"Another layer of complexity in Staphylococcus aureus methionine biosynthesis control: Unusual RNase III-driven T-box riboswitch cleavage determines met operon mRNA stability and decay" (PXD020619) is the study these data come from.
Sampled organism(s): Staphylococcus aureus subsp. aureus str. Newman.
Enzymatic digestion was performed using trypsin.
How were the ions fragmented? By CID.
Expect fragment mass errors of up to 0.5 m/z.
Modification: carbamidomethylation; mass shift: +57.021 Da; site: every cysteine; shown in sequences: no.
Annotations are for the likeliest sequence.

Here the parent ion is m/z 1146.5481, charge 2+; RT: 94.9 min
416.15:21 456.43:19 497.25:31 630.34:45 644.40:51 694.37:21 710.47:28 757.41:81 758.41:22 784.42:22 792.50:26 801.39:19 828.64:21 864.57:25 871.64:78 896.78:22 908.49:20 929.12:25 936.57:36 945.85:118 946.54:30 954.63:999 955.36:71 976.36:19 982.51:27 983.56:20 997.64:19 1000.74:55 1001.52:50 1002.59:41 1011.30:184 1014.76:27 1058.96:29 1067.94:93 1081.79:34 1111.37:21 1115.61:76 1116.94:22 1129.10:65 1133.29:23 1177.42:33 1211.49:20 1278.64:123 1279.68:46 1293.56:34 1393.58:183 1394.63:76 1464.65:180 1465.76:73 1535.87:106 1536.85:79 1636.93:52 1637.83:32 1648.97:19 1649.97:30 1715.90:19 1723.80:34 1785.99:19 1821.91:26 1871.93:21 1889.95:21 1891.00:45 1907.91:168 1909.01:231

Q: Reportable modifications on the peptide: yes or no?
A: Reportable modification: yes; a heavy SILAC label on K21.

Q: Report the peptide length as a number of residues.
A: The peptide has 21 residues.

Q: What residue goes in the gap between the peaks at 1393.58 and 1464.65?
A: Gap of 71.07 observed, consistent with residue mass 71.04 for alanine (A).

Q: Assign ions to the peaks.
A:
416.15: y3 +NFK[+8.0142]
644.40: y5 +NN
1000.74: y8 +ENL
1115.61: y9 +D
1278.64: y10 +Y
1393.58: y11 +D
1464.65: y12 +A
1636.93: y14 +TA
1723.80: y15 +S
1907.91: y17 +PS
954.63: y17^2+
1011.30: y18^2+ +L
1067.94: y19^2+ +L
828.64: b9
1014.76: b11 +AD
1648.97: b16
982.51: y8-H2O
1889.95: y17-H2O
1891.00: y17-NH3
757.41: y6 or b8
945.85: y17-H2O^2+ or y17-NH3^2+
1535.87: y13 or b15
1279.68: y10 M+1
1394.63: y11 M+1
1465.76: y12 M+1
1637.83: y14 M+1
1909.01: y17 M+1

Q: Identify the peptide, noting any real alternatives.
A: SALLPSSTAADYDENLNNNFK[+8.0142]
Assignment confidence: 99%